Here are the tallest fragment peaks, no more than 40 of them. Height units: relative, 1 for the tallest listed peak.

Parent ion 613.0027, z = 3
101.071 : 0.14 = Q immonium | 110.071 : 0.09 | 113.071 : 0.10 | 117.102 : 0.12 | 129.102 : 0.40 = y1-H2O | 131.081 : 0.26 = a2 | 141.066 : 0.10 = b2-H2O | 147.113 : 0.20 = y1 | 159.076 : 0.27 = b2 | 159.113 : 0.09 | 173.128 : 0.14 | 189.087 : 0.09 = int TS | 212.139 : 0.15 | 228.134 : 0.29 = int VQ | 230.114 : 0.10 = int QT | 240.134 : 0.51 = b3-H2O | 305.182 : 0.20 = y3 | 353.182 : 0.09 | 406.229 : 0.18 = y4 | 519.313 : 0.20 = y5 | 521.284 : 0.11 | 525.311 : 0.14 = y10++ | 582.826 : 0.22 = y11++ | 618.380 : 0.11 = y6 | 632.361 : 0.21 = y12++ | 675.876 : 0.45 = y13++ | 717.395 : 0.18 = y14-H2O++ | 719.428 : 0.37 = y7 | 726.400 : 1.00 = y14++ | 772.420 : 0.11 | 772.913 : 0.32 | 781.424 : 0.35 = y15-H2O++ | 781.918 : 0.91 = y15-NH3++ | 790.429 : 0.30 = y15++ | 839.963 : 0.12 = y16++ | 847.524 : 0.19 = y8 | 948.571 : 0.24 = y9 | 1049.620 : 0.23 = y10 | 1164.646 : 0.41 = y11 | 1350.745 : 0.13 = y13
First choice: GTVQTSVDTTKTVLTGTK
ID confidence: secure
Modifications: none; Theoretical neutral mass: 1835.9840 Da; Matched intensity: 87%; Bonds covered: 15 of 17; Protein: Perilipin-4 (PLIN4, Q96Q06); Residues: 713-730; Order not fixed by the main ion series: G1-T2, G16-T17

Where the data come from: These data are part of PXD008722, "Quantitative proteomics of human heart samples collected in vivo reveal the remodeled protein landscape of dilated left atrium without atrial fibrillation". Sampled organism(s): Homo sapiens. Sample details: material: right atrium biopsy; clinical group: mitral valve regurgitation; fraction: 6. Enzymatic digestion was performed using trypsin. Spectra from Q Exactive, fragmentation method HCD.